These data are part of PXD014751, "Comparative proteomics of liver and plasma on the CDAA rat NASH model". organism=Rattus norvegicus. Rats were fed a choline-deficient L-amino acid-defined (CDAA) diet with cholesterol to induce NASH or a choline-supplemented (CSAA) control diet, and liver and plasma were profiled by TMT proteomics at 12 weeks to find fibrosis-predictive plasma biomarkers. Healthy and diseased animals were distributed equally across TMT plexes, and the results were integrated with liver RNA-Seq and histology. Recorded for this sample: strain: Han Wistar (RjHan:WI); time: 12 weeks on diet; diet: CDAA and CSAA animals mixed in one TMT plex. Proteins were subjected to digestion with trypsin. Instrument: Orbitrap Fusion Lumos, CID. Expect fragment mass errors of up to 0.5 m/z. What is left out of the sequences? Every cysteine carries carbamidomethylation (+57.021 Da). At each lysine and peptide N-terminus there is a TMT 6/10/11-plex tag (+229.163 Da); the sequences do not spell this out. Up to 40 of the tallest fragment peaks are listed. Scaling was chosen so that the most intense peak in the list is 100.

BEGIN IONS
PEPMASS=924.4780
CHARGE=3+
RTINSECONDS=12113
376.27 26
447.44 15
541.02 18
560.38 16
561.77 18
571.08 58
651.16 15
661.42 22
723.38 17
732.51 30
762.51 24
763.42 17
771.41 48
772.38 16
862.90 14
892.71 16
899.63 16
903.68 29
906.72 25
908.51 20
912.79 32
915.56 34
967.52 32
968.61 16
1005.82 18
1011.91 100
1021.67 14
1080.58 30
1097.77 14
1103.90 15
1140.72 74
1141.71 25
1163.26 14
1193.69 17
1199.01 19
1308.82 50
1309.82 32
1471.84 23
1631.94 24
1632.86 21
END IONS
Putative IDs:
#1 CSFFPVLIDYCPGSHTTLAK, 99%
Modifications: only the fixed ones
Error: -3.8 ppm
Backbone bonds with an ion: 13 of 19
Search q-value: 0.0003
Neutral mass: 2770.412 Da
Termini: one end was not made by the enzyme
Residues whose order the peaks leave open: C1-F4, P5-V6, P12-S14
Marked peaks: 376.27 is y1; 447.44 is y2; 541.02 is b7^2+; 560.38 is y3; 571.08 is y9^2+; 651.16 is y10^2+; 661.42 is y4; 723.38 is y11-18^2+; 732.51 is y11^2+; 762.51 is y5; 771.41 is b4; 772.38 is b4 M+1; 899.63 is y6; 967.52 is b6; 1005.82 is b15^2+; 1080.58 is b7; 1097.77 is b17-18^2+; 1140.72 is y9; 1141.71 is y9 M+1; 1163.26 is b18^2+; 1193.69 is b8; 1199.01 is b19^2+; 1308.82 is b9; 1309.82 is b9 M+1; 1471.84 is b10; 1631.94 is b11; 1632.86 is b11 M+1